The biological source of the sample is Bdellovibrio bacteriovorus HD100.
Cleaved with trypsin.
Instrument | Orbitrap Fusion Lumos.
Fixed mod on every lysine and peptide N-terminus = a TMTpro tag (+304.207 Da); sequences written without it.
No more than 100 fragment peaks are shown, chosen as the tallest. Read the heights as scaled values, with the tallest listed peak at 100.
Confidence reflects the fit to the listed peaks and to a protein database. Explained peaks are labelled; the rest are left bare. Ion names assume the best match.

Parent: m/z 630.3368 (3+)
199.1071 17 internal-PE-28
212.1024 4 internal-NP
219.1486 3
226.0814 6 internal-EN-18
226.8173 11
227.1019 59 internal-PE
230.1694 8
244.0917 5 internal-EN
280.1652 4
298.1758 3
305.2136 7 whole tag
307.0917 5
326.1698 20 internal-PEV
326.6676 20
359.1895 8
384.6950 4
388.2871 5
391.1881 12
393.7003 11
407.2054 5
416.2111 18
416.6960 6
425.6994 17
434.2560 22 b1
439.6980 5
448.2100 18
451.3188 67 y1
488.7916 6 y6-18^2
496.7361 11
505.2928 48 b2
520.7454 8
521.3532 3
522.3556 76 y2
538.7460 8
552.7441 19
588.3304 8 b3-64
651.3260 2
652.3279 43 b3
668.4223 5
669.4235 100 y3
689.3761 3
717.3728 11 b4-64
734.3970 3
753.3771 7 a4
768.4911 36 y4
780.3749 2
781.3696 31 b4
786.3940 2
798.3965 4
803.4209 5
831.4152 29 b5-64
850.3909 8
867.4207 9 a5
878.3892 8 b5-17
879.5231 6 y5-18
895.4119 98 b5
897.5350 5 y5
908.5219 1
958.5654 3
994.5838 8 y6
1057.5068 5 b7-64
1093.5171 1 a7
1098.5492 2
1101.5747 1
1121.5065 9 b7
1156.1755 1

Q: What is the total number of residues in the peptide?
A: It has 11 residues.

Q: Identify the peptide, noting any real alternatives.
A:
1. EAM[+15.9949]ENPEVFAK (almost certain, 99%)

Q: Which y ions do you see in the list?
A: y1, y2, y3, y4, y5 and y6.

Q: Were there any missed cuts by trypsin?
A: None.